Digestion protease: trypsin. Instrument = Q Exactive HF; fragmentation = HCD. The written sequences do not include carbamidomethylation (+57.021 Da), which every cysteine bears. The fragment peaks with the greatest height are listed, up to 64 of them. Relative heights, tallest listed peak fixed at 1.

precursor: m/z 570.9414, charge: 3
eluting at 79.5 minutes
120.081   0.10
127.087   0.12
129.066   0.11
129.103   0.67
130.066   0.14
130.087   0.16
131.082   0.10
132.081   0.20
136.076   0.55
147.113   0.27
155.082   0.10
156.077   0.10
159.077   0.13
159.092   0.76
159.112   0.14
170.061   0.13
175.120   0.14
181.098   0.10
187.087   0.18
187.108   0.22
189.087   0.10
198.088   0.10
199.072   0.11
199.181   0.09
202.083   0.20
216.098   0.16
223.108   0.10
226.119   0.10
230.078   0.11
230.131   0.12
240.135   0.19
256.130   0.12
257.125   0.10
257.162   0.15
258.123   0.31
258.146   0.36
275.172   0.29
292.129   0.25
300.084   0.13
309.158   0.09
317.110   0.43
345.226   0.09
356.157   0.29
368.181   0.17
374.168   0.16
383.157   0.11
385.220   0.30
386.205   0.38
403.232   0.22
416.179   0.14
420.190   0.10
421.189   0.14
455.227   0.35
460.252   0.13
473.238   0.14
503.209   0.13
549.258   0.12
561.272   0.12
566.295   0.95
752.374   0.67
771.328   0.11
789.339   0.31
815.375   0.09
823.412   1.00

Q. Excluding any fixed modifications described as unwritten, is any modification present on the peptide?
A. None to report.

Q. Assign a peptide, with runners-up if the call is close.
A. ASQSVSNDVAWYQQK
ID confidence: firm, 99%

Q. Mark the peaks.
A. 823.41: y6, 566.30: y4, 159.09: imm(W), 129.10: y1-H2O, 752.37: y5, 136.08: imm(Y), 317.11: SND internal, 386.21: y3-NH3, 258.15: y2-NH3, 455.23: b5-H2O, 789.34: b8, 258.12: AW internal, 385.22: y3-H2O, 275.17: y2, 356.16: b4-H2O, 147.11: y1, 292.13: YQ internal, 187.11: SV internal, 403.23: y3, 202.08: SN internal, 368.18: y5-NH3(2+), 216.10: SQ internal, 374.17: b4, 130.09: y1-NH3, 257.16: y2-H2O, 473.24: b5, 416.18: VSND internal, 159.11: SV-CO internal, 421.19: AWY internal, 159.08: b2, 230.13: AW-CO internal, 771.33: b8-H2O, 230.08: ND internal, 257.13: QQ internal, 420.19: YQQ internal, 198.09: SQ-H2O internal, 131.08: a2